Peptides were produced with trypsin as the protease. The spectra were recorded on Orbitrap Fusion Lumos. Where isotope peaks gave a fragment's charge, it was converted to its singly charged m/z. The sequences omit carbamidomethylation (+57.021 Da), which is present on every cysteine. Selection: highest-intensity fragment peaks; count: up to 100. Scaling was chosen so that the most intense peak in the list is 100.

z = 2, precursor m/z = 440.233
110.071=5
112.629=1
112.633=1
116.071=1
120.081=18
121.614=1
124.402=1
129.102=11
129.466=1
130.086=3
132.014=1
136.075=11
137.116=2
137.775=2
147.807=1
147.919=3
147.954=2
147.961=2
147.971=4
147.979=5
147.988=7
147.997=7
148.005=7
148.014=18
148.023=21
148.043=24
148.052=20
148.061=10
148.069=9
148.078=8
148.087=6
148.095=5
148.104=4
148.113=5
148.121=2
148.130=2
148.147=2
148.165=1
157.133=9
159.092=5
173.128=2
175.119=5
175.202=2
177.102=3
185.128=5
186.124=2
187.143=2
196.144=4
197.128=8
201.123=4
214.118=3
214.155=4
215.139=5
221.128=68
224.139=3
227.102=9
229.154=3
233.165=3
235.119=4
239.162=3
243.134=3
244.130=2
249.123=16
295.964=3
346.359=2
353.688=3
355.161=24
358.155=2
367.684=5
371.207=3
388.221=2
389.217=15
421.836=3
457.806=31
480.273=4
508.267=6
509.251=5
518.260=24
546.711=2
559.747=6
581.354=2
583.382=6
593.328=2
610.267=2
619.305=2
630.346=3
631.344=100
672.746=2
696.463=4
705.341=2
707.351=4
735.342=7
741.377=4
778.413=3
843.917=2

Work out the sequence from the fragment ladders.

The precursor appears at m/z 440.233 with charge 2+; its neutral mass is 878.451 Da.

Stepping through the y ions from the C-terminus, beginning from water plus a proton (19.018):
y1 185.128: +166.110 = R(+10.01)
y3 389.217: +204.089 = maybe F + G; order not shown
y4 518.260: +129.043 = E
y5 631.344: +113.084 = L/I
y6 778.413: +147.069 = F
What remains between the final y ion and the whole peptide (MH+)? 101.05 = T

Combined: TFLE[204.089 Da]R[Label:13C(6)15N(4)]. These steps give only the mass of each gap. Read L as L or I.

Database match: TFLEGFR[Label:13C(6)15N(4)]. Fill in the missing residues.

204.089: GF, 204.090 by calculation
Its calculated mass is 878.453 Da, and the precursor gives 878.451.

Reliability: 0.98
Fragment annotation:
imm. F	120.081
y1	185.128
a2	221.128
b2	249.123
y3-H2O	371.207
y3	389.217
y4	518.260
y5	631.344
y6	778.413